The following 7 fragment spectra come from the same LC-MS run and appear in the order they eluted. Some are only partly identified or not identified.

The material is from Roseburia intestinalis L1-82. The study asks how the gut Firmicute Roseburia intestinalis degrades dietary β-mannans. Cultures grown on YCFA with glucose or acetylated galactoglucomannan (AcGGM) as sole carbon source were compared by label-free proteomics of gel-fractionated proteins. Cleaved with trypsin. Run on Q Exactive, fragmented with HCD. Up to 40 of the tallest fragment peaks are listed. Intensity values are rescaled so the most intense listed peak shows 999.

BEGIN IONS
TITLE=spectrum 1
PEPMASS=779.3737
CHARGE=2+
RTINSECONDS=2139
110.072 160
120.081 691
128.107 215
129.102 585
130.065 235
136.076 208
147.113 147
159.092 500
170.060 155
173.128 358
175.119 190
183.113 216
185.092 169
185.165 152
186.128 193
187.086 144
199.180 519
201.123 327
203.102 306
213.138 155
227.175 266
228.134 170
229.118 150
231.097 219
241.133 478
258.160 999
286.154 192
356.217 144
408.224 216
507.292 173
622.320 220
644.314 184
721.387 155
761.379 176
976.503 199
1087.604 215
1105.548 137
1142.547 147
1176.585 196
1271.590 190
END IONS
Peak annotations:
immonium F	120.081
y1-H2O	129.102
immonium Y	136.076
y1	147.113
immonium W	159.092
a2	258.160
b2	286.154
y3	408.224
y4	507.292
y5	622.320
y6	721.387
y10	1142.547
y11	1271.590
Putative IDs: {"WVEGSNYVDVNFK picked at isotope +1": "near certain"}
Elemental formula: C72H101N17O22; Neutral mass: 1556.733 Da (M+1 peak)

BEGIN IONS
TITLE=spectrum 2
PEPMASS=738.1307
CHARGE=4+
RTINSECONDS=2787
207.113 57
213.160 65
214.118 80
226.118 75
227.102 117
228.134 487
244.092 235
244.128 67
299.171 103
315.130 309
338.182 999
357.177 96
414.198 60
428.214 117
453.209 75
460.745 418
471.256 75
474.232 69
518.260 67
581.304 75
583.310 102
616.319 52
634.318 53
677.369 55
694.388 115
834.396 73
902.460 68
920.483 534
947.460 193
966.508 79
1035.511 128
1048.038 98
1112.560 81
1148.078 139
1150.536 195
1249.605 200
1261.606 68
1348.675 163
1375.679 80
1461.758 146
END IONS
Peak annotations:
internal-VI	213.160
internal-PE	227.102
b2	228.134
internal-DQ	244.092
internal-DK	244.128
b3	299.171
internal-ADQ	315.130
y2	338.182
internal-DQL	357.177
b4	414.198
internal-LADQ	428.214
y3	453.209
y7²⁺	460.745
y8²⁺	518.260
y4	581.304
internal-PELKD	583.310
y5	694.388
y7	920.483
y17²⁺	966.508
y8	1035.511
y18²⁺	1048.038
y19²⁺	1112.560
y20²⁺	1148.078
y9	1150.536
y10	1249.605
y11	1348.675
y12	1461.758
Putative IDs: {"[Carbamidomethyl]-GLADQLAEYGADKVIVVDDPELKDYR": "likely"}
Neutral mass: 2948.494 Da

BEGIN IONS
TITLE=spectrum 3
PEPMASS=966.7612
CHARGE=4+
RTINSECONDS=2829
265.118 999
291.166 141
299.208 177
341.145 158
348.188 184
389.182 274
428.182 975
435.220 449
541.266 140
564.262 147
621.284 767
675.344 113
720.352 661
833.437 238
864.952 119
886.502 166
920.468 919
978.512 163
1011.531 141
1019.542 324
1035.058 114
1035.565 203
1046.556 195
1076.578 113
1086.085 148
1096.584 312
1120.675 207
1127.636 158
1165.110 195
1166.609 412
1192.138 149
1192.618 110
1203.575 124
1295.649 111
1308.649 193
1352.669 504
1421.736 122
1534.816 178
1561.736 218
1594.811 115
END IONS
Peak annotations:
b2	265.118
y3	291.166
internal-LGK	299.208
internal-PNE	341.145
y4	348.188
b3	428.182
y5	435.220
b4	541.266
y6	564.262
y7	621.284
y8	720.352
y9	833.437
b15²⁺	864.952
y10	920.468
b17²⁺	978.512
y20²⁺	1011.531
y11	1019.542
b18²⁺	1035.058
b18²⁺ isotope	1035.565
y30³⁺	1046.556
b19-H2O²⁺	1076.578
y22²⁺	1096.584
y23²⁺	1165.110
y12	1166.609
b21²⁺	1192.138
y13	1295.649
b11	1308.649
y14	1352.669
b12	1421.736
b13	1534.816
y16	1594.811
Putative IDs: {"TYYLGKPNELEILHGINLTVNKGEFVSIVGESGSGK picked at isotope +1": "near certain"}
Elemental formula: C174H276N44O55; Neutral mass: 3863.016 Da (M+1 peak)

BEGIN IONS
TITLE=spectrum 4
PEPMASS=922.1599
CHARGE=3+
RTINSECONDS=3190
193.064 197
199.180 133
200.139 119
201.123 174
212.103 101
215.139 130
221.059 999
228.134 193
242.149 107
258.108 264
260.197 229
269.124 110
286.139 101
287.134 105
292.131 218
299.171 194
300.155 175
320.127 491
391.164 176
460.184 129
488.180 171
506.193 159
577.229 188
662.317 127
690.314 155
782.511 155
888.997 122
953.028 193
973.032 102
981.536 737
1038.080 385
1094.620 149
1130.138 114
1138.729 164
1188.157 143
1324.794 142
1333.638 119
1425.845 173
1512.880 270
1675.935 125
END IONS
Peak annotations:
a2	193.064
internal-TV	201.123
b2	221.059
internal-GVA	228.134
internal-LQ	242.149
internal-ADA	258.108
y2	260.197
internal-VAD	286.139
internal-GGAT	287.134
a3	292.131
internal-LGGA	299.171
internal-DAL	300.155
b3	320.127
b4	391.164
b5-H2O	488.180
b5	506.193
b6	577.229
a7	662.317
b7	690.314
y7	782.511
y16²⁺	888.997
y18²⁺	953.028
y19²⁺	981.536
y20²⁺	1038.080
y21²⁺	1094.620
y22²⁺	1130.138
y10	1138.729
y12	1324.794
y13	1425.845
y14	1512.880
y15	1675.935
Putative IDs: {"M[Dioxidation]GVADALLGGATYSTADTVRPALQLIK": "very likely"}
Elemental formula: C120H202N32O40S; Neutral mass: 2763.458 Da

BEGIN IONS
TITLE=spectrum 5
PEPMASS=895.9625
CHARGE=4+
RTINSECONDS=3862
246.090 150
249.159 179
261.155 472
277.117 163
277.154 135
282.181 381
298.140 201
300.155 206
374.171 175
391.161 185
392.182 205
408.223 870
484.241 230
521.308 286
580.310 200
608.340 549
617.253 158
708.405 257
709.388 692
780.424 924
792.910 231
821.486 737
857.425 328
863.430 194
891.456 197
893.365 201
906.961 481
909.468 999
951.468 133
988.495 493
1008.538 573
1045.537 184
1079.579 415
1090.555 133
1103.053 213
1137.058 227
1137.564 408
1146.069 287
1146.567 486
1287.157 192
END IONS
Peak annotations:
internal-YI-CO	249.159
y2	261.155
internal-EF	277.117
internal-YI	277.154
internal-PLA	282.181
internal-AVE	300.155
internal-PEF	374.171
internal-FEN	391.161
internal-EVY	392.182
y3	408.223
y4	521.308
y5	608.340
internal-PEFEN	617.253
b6	708.405
y6	709.388
y7	780.424
b13²⁺	792.910
b7	821.486
b14²⁺	857.425
precursor-NH3⁴⁺	891.456
b15²⁺	906.961
y8	909.468
b16²⁺	988.495
y9	1008.538
y10	1079.579
b19-H2O²⁺	1137.058
b19-H2O²⁺ isotope	1137.564
b19²⁺	1146.069
b19²⁺ isotope	1146.567
Putative IDs: {"IKSEHLLPEFENFEVYIDSPLAVEATSIFNK picked at isotope +1": "near certain"}
Elemental formula: C166H251N37O51; Neutral mass: 3579.821 Da (M+1 peak)

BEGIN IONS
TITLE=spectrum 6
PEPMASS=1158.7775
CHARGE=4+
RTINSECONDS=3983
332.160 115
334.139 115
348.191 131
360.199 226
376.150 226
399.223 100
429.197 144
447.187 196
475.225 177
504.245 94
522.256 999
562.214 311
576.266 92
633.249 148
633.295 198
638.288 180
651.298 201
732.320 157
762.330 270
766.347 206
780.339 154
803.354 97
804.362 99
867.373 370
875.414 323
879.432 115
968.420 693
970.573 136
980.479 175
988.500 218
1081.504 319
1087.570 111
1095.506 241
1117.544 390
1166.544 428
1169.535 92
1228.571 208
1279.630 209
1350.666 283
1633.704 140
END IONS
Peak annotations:
internal-EFG	334.139
internal-PYD	376.150
b4	429.197
y4-H2O	504.245
y4	522.256
b5	576.266
y5	651.298
b7	762.330
y6	780.339
y7	867.373
b8	875.414
y8	968.420
b9	988.500
y9	1081.504
b10	1087.570
y10	1228.571
y27²⁺	1633.704
Putative IDs: {"AVEEFGEIIVYNPTSQEIEDEHFDNDFSFFITSEEPYDK picked at isotope +2": "likely", "AVEEFGEIIVYN[Deamidated]PTSQEIEDEHFDNDFSFFITSEEPYDK picked at isotope +1": "long shot"}
Neutral mass: 4631.081 Da (M+2 peak)

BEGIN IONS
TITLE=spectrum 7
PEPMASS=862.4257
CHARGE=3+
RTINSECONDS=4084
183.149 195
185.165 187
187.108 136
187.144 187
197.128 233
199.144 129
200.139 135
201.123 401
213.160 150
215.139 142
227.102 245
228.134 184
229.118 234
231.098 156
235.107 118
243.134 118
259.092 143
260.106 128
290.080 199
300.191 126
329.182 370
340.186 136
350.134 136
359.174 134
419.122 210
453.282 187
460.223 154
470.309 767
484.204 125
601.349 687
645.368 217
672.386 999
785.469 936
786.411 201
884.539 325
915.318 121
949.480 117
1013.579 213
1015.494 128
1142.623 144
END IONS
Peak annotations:
internal-VL-CO	185.165
internal-PV	197.128
internal-VV	199.144
internal-VQ-CO	200.139
b2	201.123
internal-VL	213.160
internal-VQ	228.134
internal-EV	229.118
internal-EE-CO	231.098
internal-YA	235.107
internal-EE	259.092
internal-QM	260.106
internal-C[Carbamidomethyl]E	290.080
b3	329.182
internal-YAD	350.134
internal-VQM	359.174
internal-C[Carbamidomethyl]EE	419.122
y4-NH3	453.282
b4	460.223
y4	470.309
y5	601.349
y6	672.386
y7	785.469
b7	786.411
y8	884.539
b8	949.480
y9	1013.579
y10	1142.623
Putative IDs: {"TVQMLNVYADFC[Carbamidomethyl]EEVLAMPVVR picked at isotope +1": "near certain"}
Elemental formula: C114H182N28O34S3; Neutral mass: 2584.255 Da (M+1 peak)